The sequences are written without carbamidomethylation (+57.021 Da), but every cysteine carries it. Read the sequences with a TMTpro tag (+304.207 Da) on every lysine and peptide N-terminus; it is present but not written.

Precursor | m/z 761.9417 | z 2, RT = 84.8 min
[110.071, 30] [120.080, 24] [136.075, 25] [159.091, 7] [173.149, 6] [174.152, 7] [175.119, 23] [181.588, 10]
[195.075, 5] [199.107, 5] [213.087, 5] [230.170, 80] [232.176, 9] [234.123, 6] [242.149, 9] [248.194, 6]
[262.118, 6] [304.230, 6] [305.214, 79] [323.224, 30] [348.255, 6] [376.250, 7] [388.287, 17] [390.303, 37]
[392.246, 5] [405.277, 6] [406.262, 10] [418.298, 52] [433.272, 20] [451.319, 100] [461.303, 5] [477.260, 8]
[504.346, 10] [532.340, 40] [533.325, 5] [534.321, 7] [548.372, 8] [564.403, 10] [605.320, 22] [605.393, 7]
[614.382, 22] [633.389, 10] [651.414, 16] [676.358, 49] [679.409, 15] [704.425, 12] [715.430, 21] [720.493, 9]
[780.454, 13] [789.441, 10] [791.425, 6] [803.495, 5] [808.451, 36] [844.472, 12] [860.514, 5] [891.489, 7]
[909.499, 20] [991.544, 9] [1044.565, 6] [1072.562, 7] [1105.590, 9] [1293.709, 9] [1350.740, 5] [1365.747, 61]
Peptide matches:
- LNFETYK [99%]
Mods: only the fixed ones
Chemical formula: C59[13C]14H113N11[15N]4O19
Monoisotopic mass: 1521.8688 Da
Mass error: +0.0 ppm
Explained intensity: 51%
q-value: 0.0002
Organism: Mus musculus
Neutral mass: 1521.869 Da
Order taken from the database: none
Matched peaks: y1 +K at 451.319; y2 +Y at 614.382; y3 +T at 715.430; y4 +E at 844.472; y5 +F at 991.544; y6 +N at 1105.590; b1 +L at 418.298; b2 +N at 532.340; b3 +F at 679.409; b4 +E at 808.451; b5 +T at 909.499; b6 +Y at 1072.562; b4-NH3 at 791.425; b5-H2O at 891.489; a1 at 390.303; a2 at 504.346; a3 at 651.414; a4 at 780.454; a6 at 1044.565; int. NF-CO at 234.123; int. NF at 262.118; imm. F at 120.080; imm. Y at 136.075; intact tag at 305.214

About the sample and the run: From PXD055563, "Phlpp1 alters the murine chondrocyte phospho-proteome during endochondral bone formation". The origin of the sample is Mus musculus. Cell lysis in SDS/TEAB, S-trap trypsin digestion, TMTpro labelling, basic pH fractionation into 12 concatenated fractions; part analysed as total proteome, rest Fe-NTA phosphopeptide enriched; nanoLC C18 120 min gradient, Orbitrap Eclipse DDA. Sample details: material: chondrocytes; extract: total protein (unenriched); fraction: 02. Cleavage enzyme: trypsin.